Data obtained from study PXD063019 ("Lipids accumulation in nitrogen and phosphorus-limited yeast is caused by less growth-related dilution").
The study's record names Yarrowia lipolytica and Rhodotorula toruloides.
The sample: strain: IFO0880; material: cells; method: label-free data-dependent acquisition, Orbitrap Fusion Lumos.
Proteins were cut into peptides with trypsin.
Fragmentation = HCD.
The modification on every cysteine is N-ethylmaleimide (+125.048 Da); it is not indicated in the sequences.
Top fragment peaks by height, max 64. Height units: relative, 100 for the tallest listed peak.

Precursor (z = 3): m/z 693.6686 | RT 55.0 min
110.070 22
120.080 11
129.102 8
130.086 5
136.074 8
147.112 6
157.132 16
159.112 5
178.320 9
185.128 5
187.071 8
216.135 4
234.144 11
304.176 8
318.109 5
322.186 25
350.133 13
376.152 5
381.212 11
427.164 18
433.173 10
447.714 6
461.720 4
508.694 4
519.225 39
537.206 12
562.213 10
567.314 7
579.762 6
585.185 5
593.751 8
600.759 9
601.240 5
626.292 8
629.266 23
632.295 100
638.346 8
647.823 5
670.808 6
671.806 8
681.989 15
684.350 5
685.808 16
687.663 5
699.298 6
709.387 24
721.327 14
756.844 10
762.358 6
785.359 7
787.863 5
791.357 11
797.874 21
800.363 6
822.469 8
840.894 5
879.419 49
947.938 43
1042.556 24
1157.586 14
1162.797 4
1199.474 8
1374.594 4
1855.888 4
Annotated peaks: 147.112 = y1; 234.144 = y2; 381.212 = y3; 567.314 = y5; 638.346 = y6; 709.387 = y7; 822.469 = y8; 1042.556 = y10; 1157.586 = y11; 647.823 = y12++; 762.358 = y14++; 797.874 = y15++; 947.938 = y17++; 632.295 = y17+++; 185.128 = b2; 322.186 = b3; 785.359 = b7; 519.225 = b9++; 600.759 = b10++; 629.266 = b11++; 685.808 = b12++; 721.327 = b13++; 756.844 = b14++; 800.363 = b15++; 129.102 = y1-H2O; 130.086 = y1-NH3; 216.135 = y2-H2O; 304.176 = b3-H2O; 791.357 = b15-H2O++; 840.894 = b16-H2O++; 157.132 = a2; 687.663 = precursor-H2O+++; 110.070 = immonium H; 120.080 = immonium F; 136.074 = immonium Y
Best match: AIHYANDHDYGLAASVFSK
Certainty: 0.99
Modified residues: none
Elemental formula: C94H135N25O29
Monoisotopic mass: 2077.9858 Da
Explained intensity: 68%
Cleavages seen: 16 of 18
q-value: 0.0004
Measured neutral mass: 2077.984 Da
Order not shown by the fragments: A1-I2, N6-D7